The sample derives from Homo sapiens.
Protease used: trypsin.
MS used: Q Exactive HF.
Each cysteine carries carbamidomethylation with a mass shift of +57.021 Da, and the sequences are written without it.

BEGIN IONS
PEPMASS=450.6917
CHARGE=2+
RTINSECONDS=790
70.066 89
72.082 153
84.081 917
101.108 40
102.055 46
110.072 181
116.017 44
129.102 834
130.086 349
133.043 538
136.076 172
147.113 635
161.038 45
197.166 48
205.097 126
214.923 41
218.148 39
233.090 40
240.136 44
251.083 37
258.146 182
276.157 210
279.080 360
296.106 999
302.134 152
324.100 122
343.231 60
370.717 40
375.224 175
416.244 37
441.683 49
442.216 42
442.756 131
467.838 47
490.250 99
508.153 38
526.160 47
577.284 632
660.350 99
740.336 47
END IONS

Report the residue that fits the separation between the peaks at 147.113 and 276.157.
Gap 129.044: glutamate (E), residue mass 129.043.

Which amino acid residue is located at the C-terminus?
K, that is, lysine.

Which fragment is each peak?
| m/z | ion |
|---|---|
| 147.113 | y1 |
| 276.157 | y2 |
| 375.224 | y3 |
| 490.250 | y4 |
| 577.284 | y5 |
| 740.336 | y6 |
| 324.100 | b2 |
| 526.160 | b4 |
| 129.102 | y1-H2O |
| 130.086 | y1-NH3 |
| 258.146 | y2-H2O |
| 508.153 | b4-H2O |
| 133.043 | a1 |
| 296.106 | a2 |
| 441.683 | prec-H2O++ |
| 302.134 | internal SDV |
| 72.082 | imm. V |
| 84.081 | imm. K-NH3 |
| 101.108 | imm. K |
| 102.055 | imm. E |
| 136.076 | imm. Y |

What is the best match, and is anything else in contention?
CYSDVEK
Certainty: high, 99%

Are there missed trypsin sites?
No.

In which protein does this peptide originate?
Hemopexin (HPX, P02790), residues 435 to 441.